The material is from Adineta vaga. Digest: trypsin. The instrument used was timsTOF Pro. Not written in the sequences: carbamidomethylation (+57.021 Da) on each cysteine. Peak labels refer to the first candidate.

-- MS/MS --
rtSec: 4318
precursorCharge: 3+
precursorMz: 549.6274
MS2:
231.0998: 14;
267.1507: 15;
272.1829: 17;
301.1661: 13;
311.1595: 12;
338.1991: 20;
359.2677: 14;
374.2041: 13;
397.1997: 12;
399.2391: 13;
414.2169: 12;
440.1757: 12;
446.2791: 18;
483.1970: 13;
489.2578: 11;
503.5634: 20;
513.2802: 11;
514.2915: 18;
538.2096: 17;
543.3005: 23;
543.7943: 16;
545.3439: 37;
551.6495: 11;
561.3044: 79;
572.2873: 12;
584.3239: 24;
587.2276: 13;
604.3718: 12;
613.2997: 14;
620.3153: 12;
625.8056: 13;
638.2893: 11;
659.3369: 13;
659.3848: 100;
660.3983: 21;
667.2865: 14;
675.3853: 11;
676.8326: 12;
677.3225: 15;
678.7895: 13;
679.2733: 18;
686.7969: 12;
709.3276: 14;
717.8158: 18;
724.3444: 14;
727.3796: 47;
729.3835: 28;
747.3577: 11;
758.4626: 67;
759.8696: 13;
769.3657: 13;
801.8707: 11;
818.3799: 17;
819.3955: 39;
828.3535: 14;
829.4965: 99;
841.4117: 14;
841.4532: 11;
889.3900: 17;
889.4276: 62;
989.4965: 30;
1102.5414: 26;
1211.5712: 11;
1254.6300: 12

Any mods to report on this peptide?
No modification to report.

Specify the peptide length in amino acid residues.
14 residues long.

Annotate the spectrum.
359.2677 y3 +LVK | 545.3439 y4 +W | 659.3848 y5 +N | 758.4626 y6 +V | 829.4965 y7 +A | 543.7943 y9(2+) +PC | 446.2791 b4 | 561.3044 b5 +D | 818.3799 b7 +PC | 889.4276 b8 +A | 1102.5414 b10 +VN | 543.3005 b5-H2O | 399.2391 int WLV | 414.2169 int NWL

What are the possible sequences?
KLGFDPCAVNWLVK - 99%

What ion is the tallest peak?
The peak at m/z 659.3848 comes from y5, that is, the last 5 residues (NWLVK), charge 1+.

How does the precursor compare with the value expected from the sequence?
Calculated m/z 549.6290 implies an error of -2.8 ppm.

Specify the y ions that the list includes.
y3, y4, y5, y6, y7 and y9.